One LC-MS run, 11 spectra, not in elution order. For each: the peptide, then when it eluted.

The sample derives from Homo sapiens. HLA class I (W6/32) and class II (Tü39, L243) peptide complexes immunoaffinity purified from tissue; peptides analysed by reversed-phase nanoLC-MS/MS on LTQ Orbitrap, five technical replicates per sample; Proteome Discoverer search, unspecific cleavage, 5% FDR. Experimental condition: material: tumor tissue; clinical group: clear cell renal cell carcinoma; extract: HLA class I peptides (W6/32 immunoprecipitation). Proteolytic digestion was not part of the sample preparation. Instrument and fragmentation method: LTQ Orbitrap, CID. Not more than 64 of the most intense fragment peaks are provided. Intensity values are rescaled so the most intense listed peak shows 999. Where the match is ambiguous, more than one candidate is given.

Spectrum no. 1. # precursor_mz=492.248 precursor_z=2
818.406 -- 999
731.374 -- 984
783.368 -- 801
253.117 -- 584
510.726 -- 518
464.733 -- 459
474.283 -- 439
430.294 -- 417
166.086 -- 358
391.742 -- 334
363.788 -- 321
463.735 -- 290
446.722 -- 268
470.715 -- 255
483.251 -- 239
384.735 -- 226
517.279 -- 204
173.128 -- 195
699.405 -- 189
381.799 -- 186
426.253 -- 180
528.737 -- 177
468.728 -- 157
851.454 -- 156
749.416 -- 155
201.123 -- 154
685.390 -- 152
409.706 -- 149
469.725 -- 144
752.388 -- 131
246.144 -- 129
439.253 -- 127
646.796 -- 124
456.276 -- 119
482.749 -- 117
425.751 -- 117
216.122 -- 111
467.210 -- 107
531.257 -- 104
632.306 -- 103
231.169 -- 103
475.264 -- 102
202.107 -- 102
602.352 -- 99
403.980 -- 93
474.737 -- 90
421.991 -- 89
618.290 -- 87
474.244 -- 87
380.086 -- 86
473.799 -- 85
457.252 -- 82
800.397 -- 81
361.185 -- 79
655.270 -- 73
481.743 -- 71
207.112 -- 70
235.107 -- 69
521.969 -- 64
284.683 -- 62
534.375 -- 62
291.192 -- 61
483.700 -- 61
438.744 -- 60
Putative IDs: {"TVKGMDVSF": "99%"}
Fragment assignments: y1 (166.086), y2 (253.117), y4 (467.210), y6 (655.270), y7 (783.368), b2 (201.123), b5 (517.279), b6 (632.306), b7 (731.374), b8 (818.406), b8++ (409.706), y2-H2O (235.107), b8-H2O (800.397), a2 (173.128)
tR = 57.0 min

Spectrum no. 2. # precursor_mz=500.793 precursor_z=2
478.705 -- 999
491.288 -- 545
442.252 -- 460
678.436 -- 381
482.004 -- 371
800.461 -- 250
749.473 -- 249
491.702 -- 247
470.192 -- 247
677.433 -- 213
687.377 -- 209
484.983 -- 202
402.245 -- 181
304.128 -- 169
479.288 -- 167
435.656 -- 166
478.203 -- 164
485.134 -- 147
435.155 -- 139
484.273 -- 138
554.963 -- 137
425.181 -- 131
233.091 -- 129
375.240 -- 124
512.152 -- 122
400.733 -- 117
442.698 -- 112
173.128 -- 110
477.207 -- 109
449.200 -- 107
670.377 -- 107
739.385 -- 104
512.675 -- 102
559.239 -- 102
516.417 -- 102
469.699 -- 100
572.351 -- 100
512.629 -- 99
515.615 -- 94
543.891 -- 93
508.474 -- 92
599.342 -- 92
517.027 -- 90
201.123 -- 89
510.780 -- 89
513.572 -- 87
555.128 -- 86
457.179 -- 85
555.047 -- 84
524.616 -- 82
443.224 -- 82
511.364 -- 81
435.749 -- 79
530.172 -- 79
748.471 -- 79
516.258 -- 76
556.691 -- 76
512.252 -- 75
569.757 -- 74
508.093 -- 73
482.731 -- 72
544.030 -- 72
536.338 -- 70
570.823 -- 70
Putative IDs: {"SILDAVQRV": "90%", "LSIDGLLNR": "5%"}
More than one sequence is compatible with the scan.
Fragment assignments for the leading candidate: y3 (402.245), y5 (572.351), y6 (687.377), y7 (800.461), y7++ (400.733), b2 (201.123), b6 (599.342), b8++ (442.252), a2 (173.128)
tR = 66.9 min

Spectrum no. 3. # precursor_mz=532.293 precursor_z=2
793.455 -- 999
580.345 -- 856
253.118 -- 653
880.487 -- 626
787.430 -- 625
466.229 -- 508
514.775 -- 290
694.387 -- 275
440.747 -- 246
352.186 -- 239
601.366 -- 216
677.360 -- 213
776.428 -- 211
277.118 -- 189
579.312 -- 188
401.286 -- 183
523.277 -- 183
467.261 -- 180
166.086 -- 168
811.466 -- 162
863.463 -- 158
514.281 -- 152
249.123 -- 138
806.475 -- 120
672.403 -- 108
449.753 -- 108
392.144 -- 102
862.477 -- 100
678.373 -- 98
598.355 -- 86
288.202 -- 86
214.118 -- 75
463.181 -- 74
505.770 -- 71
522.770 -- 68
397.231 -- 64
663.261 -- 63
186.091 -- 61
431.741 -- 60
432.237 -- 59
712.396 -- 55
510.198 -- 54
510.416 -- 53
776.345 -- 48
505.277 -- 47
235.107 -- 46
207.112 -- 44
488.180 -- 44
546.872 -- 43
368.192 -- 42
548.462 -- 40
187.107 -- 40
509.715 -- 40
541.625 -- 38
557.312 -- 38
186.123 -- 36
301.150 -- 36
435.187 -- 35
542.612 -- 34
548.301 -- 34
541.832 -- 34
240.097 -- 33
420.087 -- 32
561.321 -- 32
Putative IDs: {"EQKVLNVSF": "99%"}
Fragment assignments: y1 (166.086), y2 (253.118), y3 (352.186), y4 (466.229), y5 (579.312), y7 (806.475), b5 (598.355), b6 (712.396), b7 (811.466), b8++ (449.753), y2-H2O (235.107), b2-H2O (240.097), b3-H2O (368.192), b4-H2O (467.261), b5-H2O (580.345), b6-H2O (694.387), b7-H2O (793.455), b7-H2O++ (397.231), b8-H2O (880.487), b8-H2O++ (440.747), internal NV-CO (186.123), internal VS (187.107), internal NV (214.118), internal NVS (301.150)
tR = 63.2 min

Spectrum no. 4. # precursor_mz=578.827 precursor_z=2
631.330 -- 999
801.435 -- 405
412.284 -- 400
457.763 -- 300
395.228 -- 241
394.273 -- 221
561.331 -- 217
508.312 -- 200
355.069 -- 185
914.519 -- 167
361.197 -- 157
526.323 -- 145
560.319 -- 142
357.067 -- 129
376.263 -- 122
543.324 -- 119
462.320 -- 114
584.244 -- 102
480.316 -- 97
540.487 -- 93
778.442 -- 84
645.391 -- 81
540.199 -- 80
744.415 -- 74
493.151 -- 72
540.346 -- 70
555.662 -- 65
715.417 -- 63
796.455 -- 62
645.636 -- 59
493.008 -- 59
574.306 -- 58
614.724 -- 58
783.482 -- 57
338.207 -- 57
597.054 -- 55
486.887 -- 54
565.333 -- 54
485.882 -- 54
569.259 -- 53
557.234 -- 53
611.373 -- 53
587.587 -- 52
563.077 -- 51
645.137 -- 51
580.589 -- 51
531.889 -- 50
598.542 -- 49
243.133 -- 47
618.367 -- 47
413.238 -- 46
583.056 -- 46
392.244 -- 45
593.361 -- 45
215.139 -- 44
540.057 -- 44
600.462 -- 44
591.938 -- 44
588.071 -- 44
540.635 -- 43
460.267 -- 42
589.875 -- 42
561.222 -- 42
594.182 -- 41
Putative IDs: {"EIIGLGNVWR": "99%"}
Fragment assignments: y2 (361.197), y3 (460.267), y4 (574.306), y5 (631.330), y6 (744.415), y7 (801.435), y8 (914.519), y8++ (457.763), b2 (243.133), b4 (413.238), b5 (526.323), b8 (796.455), b3-H2O (338.207), b4-H2O (395.228), b5-H2O (508.312), b6-H2O (565.333), b8-H2O (778.442), a2 (215.139)
tR = 74.9 min

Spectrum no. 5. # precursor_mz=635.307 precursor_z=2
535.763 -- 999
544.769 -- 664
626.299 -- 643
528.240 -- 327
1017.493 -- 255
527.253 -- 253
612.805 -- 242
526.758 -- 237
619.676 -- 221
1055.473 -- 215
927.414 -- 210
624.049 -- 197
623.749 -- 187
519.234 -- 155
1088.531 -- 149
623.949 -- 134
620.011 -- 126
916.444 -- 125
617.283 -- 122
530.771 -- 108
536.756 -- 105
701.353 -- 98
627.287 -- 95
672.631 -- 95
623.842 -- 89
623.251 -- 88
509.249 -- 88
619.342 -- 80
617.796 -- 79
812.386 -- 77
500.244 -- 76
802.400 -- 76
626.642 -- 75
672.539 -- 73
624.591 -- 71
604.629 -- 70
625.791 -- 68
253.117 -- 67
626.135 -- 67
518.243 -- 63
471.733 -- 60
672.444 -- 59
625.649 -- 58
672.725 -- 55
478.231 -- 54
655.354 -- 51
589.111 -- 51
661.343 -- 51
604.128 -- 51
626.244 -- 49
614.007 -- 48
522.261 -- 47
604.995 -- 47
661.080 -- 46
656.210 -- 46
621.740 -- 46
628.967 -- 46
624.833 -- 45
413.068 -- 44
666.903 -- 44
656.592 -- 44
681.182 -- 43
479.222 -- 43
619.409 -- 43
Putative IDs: {"TLQDSRTNTAY": "99%"}
Fragment assignments: y2 (253.117), y7 (812.386), y8 (927.414), y9 (1055.473), y9++ (528.240), b6 (701.353), b7 (802.400), b8 (916.444), b9 (1017.493), b9++ (509.249), b10 (1088.531), b10++ (544.769), y9-H2O++ (519.234), b9-H2O++ (500.244), b10-H2O++ (535.763), parent-H2O++ (626.299)
tR = 35.1 min

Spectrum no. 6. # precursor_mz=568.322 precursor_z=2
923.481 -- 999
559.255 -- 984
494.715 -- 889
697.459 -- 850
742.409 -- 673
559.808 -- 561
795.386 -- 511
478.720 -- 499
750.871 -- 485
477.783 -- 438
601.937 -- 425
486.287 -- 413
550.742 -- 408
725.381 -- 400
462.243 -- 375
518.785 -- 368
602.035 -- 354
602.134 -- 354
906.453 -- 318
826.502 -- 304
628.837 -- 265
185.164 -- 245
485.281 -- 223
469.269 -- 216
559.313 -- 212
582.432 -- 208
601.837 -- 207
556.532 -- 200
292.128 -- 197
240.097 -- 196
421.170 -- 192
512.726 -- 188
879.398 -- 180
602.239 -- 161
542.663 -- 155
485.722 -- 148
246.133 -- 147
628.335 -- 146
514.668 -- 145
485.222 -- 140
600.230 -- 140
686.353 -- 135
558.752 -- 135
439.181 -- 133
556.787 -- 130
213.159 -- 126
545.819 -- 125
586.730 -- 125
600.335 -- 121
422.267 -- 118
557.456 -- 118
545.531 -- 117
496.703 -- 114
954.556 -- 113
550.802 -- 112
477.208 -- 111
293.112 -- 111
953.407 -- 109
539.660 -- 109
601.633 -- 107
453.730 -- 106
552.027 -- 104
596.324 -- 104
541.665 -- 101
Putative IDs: {"VLKKLDEQY": "99%"}
Fragment assignments: y3 (439.181), y6 (795.386), y7 (923.481), y7++ (462.243), y8++ (518.785), b2 (213.159), b5 (582.432), b6 (697.459), b7 (826.502), b8 (954.556), b8++ (477.783), y2-H2O (292.128), y2-NH3 (293.112), y3-H2O (421.170), y7-NH3 (906.453), y7-NH3++ (453.730), b8-NH3++ (469.269), a2 (185.164), parent-H2O++ (559.313), parent-NH3++ (559.808)
tR = 37.5 min

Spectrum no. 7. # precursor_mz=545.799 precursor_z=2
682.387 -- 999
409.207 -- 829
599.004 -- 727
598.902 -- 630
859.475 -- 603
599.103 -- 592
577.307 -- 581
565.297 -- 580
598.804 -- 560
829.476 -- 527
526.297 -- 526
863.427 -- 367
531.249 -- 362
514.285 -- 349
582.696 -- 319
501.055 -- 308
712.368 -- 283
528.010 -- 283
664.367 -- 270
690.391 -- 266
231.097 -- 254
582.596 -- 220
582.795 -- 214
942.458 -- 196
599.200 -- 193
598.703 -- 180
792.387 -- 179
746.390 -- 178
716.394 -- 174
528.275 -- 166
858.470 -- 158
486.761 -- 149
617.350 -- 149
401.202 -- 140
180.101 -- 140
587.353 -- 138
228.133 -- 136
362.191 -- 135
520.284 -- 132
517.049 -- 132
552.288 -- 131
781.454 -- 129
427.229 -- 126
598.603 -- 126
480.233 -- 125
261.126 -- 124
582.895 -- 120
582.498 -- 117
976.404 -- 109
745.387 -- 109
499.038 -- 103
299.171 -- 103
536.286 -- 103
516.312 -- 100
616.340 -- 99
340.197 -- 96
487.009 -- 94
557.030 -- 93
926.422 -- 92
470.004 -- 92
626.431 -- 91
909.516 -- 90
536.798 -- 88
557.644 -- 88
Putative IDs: {"GQIQVGVVQY": "99%"}
Fragment assignments: y3 (409.207), y5 (565.297), y6 (664.367), b3 (299.171), b4 (427.229), b5 (526.297), b7 (682.387), b8 (781.454), b9 (909.516)
Probably mixed in: TELEYIHAL (2+, m/z 544.78): b2 (231.097), y3 (340.197), y5 (616.340), y6 (745.387), y7 (858.470)
tR = 66.7 min

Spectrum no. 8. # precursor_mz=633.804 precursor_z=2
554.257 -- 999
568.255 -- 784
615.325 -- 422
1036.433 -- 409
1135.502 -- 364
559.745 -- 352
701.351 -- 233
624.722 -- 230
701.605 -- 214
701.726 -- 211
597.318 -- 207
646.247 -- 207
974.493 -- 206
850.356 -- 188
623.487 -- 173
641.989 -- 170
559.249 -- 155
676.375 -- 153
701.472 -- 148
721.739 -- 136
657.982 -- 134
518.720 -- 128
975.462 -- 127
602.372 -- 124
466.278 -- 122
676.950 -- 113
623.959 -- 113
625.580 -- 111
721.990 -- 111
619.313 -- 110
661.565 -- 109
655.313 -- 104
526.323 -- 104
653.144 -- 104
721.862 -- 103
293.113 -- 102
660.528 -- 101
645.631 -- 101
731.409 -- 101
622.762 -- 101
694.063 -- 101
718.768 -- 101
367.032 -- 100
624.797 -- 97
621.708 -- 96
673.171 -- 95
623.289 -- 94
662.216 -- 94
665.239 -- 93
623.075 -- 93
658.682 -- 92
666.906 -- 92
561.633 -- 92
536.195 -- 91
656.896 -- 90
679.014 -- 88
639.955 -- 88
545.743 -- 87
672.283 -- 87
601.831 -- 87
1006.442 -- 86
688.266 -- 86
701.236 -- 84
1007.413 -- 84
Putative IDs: {"YENEEGKWVL": "99%"}
Fragment assignments: y6 (731.409), y8 (974.493), b2 (293.113), b4 (536.195), b5 (665.239), b7 (850.356), b8 (1036.433), b8++ (518.720), b9 (1135.502), b9++ (568.255), b9-H2O++ (559.249), b9-NH3++ (559.745), parent-H2O++ (624.797)
tR = 60.9 min

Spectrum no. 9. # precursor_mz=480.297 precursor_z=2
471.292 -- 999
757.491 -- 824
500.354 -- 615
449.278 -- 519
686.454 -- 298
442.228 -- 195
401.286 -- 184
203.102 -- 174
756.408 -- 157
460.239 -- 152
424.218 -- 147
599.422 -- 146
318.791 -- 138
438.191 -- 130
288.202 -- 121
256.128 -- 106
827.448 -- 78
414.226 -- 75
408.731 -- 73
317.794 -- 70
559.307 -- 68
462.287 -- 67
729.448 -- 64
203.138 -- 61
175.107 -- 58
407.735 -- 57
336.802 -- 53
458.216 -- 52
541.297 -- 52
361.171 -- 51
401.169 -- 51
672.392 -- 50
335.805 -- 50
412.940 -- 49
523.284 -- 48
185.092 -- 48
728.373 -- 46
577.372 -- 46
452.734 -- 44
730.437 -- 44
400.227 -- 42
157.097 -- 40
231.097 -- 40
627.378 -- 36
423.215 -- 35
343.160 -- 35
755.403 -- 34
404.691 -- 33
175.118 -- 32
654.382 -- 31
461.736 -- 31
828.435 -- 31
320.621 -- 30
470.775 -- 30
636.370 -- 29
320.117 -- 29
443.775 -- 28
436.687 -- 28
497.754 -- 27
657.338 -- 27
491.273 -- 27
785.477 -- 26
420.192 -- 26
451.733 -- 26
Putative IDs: {"TTASVVIIR": "99%"}
Fragment assignments: y1 (175.118), y2 (288.202), y3 (401.286), y4 (500.354), y5 (599.422), y6 (686.454), y7 (757.491), b2 (203.102), b4 (361.171), b5 (460.239), b6 (559.307), b7 (672.392), b8 (785.477), b2-H2O (185.092), b3-H2O (256.128), b4-H2O (343.160), b5-H2O (442.228), b6-H2O (541.297), b7-H2O (654.382), a2 (175.107), parent-H2O++ (471.292)
tR = 50.3 min

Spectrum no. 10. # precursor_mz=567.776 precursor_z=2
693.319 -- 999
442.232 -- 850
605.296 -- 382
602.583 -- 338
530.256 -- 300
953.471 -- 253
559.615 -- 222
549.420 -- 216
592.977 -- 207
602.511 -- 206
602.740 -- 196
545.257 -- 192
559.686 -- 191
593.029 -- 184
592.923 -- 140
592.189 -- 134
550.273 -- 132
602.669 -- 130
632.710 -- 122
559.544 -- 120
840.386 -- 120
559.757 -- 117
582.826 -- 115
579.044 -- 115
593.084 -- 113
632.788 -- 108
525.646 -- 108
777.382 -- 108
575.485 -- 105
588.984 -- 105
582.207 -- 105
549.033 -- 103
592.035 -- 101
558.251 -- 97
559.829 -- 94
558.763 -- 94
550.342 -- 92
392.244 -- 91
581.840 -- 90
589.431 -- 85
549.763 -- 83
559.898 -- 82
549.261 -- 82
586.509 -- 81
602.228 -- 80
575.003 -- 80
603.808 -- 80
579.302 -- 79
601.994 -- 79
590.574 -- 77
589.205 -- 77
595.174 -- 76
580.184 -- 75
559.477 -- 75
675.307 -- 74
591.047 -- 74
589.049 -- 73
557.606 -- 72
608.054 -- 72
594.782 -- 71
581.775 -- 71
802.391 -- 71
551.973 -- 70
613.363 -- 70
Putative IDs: {"GQATTAYFLY": "99%"}
Fragment assignments: y3 (442.232), y4 (605.296), y6 (777.382), b6 (530.256), b7 (693.319), b8 (840.386), b9 (953.471), b7-H2O (675.307)
tR = 76.2 min

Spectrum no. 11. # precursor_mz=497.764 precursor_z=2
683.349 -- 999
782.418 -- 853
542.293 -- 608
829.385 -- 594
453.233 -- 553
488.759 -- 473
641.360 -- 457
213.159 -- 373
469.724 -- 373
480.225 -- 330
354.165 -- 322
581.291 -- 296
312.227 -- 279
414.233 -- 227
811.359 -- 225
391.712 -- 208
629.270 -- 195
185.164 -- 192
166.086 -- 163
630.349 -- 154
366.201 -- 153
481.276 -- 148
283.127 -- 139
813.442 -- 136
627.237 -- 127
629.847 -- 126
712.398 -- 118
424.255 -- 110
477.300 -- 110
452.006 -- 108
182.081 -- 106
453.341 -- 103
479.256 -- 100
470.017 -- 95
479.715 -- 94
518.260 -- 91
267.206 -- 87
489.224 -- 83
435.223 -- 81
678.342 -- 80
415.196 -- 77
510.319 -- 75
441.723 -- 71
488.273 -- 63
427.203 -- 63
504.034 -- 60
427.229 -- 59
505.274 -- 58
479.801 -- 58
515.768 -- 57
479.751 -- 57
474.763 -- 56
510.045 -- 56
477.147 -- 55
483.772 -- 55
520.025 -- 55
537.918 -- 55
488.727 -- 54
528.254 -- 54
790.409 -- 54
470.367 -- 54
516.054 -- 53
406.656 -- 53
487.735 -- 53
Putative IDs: {"SVNLQVATY": "99%"}
Fragment assignments: y1 (182.081), y2 (283.127), y3 (354.165), y4 (453.233), y5 (581.291), b4 (414.233), b5 (542.293), b6 (641.360), b7 (712.398), b8 (813.442), y4-H2O (435.223), y7-H2O (790.409), parent-H2O++ (488.759)
Probably mixed in: AMNPTNTVF (2+, m/z 497.74): y1 (166.086), y3 (366.201), b6 (629.270), y6 (678.342), b8 (829.385)
tR = 63.6 min